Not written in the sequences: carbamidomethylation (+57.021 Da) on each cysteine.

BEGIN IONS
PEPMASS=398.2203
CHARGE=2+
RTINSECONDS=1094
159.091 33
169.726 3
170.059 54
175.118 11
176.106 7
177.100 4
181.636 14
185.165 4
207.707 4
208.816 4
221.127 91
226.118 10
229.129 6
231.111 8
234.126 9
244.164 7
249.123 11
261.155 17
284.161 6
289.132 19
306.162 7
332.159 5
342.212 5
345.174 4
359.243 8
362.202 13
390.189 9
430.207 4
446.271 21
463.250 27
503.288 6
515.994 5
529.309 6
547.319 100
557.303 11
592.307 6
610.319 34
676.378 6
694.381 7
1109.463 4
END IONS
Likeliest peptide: TFTSLAR (confidence 99%)
Chemical formula: C35H58N10O11; Error: -3.3 ppm; Bonds covered: 5 of 6; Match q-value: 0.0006; From protein: Chromatin structure-remodeling complex subunit RSC2 (RSC2, Q06488); Position in protein: 374-380; Taxon: Saccharomyces cerevisiae; Residues the ladder does not order: L5-A6
Peak identities: 175.118 y1; 359.243 y3; 446.271 y4; 547.319 y5; 694.381 y6; 249.123 b2; 229.129 y2-17; 342.212 y3-17; 529.309 y5-18; 676.378 y6-18; 231.111 b2-18; 332.159 b3-18; 221.127 a2

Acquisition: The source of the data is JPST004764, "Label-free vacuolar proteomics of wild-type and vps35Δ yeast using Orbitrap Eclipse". Sample from Saccharomyces cerevisiae. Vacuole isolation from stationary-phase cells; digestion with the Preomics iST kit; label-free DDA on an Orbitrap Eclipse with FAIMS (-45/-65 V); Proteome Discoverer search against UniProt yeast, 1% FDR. enzyme=trypsin. The instrument in this experiment was Orbitrap Eclipse; ions were fragmented by HCD.